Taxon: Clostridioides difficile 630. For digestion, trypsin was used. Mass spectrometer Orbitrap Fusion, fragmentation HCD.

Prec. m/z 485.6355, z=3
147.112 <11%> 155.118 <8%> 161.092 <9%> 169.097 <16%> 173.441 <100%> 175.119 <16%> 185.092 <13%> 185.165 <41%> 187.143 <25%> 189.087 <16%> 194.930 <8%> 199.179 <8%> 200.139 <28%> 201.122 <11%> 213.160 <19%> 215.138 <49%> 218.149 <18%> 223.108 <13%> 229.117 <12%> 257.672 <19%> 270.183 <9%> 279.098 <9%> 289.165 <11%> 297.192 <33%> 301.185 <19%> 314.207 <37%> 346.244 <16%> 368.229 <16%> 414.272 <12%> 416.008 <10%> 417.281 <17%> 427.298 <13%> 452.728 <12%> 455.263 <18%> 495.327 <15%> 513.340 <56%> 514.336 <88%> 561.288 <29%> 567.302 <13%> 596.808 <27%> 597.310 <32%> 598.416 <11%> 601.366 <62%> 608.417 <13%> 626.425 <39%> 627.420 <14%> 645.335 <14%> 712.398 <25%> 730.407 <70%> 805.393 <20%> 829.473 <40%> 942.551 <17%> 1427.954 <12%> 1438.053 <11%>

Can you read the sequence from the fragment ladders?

Converting the precursor at m/z 485.6355 (3+) to neutral mass gives 1453.885 Da.

y ladder as read from the C-terminus, with water plus a proton (19.018) as the base:
y1 147.112: +128.094 = K
y2 218.149: +71.037 = A
y3 346.244: +128.095 = K
y4 417.281: +71.037 = A
y5 514.336: +97.055 = P
y6 601.366: +87.030 = S
y7 730.407: +129.041 = E
y8 829.473: +99.066 = V
y9 942.551: +113.078 = L/I
Final y -> MH+: 512.34 = a gap, not read here

b-ion ladder, read starting at the N-terminus, from a single proton (1.007):
b2 200.139: +199.132 = a mass that would fit A + K
b3 301.185: +101.046 = T
b4 414.272: +113.087 = L/I
b5 513.340: +99.068 = V
b6 626.425: +113.085 = L/I

Together the steps give (199.132 Da)TLVLVESPAKAK, with each open stretch written as its mass. L is written for L/I.

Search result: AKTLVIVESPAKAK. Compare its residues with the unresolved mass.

AK accounts for the 199.132 gap (calc. 199.132).
Total: 1453.887 Da calculated, 1453.885 Da from the precursor.

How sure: almost certain, 99%
Marked peaks:
| m/z | ion |
|---|---|
| 147.11 | y1+ |
| 169.10 | int. PA |
| 185.09 | int. SP |
| 185.17 | int. LV-CO |
| 187.14 | int. TL-CO |
| 200.14 | b2+ |
| 201.12 | y2-NH3+ |
| 213.16 | int. LV |
| 215.14 | int. TL |
| 218.15 | y2+ |
| 229.12 | int. VE |
| 257.67 | y5++ |
| 297.19 | int. PAK |
| 301.19 | b3+ |
| 314.21 | int. TLV |
| 346.24 | y3+ |
| 368.23 | int. PAKA |
| 414.27 | b4+ |
| 417.28 | y4+ |
| 495.33 | b5-H2O+ |
| 513.34 | b5+ |
| 514.34 | y5+ |
| 601.37 | y6+ |
| 608.42 | b6-H2O+ |
| 626.43 | b6+ |
| 712.40 | y7-H2O+ |
| 730.41 | y7+ |
| 829.47 | y8+ |
| 942.55 | y9+ |